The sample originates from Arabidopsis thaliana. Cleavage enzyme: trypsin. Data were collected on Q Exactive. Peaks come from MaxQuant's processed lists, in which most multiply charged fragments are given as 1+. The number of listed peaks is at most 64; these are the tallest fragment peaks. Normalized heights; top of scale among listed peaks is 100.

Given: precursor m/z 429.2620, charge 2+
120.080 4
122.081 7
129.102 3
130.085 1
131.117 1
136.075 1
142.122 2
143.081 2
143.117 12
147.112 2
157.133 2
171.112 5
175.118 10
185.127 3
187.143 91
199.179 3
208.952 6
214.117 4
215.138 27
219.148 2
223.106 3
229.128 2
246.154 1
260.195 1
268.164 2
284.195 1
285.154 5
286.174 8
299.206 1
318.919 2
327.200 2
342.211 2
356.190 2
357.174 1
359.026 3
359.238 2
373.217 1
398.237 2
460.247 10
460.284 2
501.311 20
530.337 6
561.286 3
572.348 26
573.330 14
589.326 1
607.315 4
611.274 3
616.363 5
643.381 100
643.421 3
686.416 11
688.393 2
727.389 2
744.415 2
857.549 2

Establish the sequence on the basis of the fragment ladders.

The 2+ precursor at m/z 429.2620 corresponds to a neutral mass of 856.509 Da.

y ladder, read from the C-terminal end, beginning with water plus a proton (19.018):
y1 175.118: +156.100 = R
y2 246.154: +71.036 = A
y3 359.238: +113.084 = L/I
y5 501.311: +142.073 = a gap consistent with A + A
y6 572.348: +71.037 = A
y7 643.381: +71.033 = A
Step from the last y ion to MH+: 214.14 = perhaps L/I + T (order unknown)

b ions, from the N-terminus, starting at a proton (1.007):
b2 215.138: +214.131 = perhaps L/I + T (order unknown)
b3 286.174: +71.036 = A

The steps fix [214.131]AA[142.073]LAR, where a mass stands for residues that they leave open. Leu and Ile weigh the same, so both are written L.

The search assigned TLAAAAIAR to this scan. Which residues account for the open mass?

TL accounts for the 214.131 gap (calc. 214.132).
AA accounts for the 142.073 gap (calc. 142.074).
Its calculated mass is 856.513 Da, and the precursor gives 856.509.

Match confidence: 0.98
Explained peaks:
| m/z | ion |
|---|---|
| 175.12 | y1 |
| 246.15 | y2 |
| 359.24 | y3 |
| 501.31 | y5 |
| 572.35 | y6 |
| 643.38 | y7 |
| 215.14 | b2 |
| 286.17 | b3 |
| 229.13 | y2-NH3 |
| 342.21 | y3-NH3 |
| 268.16 | b3-H2O |
| 187.14 | a2 |
| 143.08 | AA internal |
| 157.13 | LA-CO internal |
| 185.13 | LA internal |
| 214.12 | AAA internal |
| 285.15 | AAAA internal |
| 327.20 | LAAA internal |